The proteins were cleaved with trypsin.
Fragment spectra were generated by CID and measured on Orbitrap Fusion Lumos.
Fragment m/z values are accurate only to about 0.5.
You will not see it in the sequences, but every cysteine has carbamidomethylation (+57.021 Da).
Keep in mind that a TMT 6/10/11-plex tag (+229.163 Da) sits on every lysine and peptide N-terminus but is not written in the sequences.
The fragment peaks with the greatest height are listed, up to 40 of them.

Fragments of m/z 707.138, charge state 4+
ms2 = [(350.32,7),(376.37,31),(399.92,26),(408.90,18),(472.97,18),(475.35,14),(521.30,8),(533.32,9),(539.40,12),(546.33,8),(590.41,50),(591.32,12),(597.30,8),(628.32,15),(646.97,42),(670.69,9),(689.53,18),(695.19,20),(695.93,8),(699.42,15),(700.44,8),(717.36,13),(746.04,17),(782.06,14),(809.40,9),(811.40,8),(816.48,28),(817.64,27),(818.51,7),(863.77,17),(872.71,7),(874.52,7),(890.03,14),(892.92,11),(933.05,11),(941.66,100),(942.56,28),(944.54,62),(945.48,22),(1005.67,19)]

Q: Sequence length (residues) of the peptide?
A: Peptide length = 23 residues.

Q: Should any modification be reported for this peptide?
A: None.

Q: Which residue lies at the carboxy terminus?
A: Lysine, symbol K.

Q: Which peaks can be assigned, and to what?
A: 376.37 -> y_1 +K, 475.35 -> y_2 +V, 590.41 -> y_3 +D, 689.53 -> y_4 +V, 874.52 -> y_6 +GQ, 892.92 -> y_15 2+, 941.66 -> y_16 2+ +P, 1005.67 -> y_17 2+ +Q, 717.36 -> b_5, 816.48 -> b_6 +V, 944.54 -> b_7 +Q, 521.30 -> b_8 2+ +P, 591.32 -> y_3 M+1

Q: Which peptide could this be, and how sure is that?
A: ATDLSVQPPSADLEVQAGQVDVK
How sure: 0.99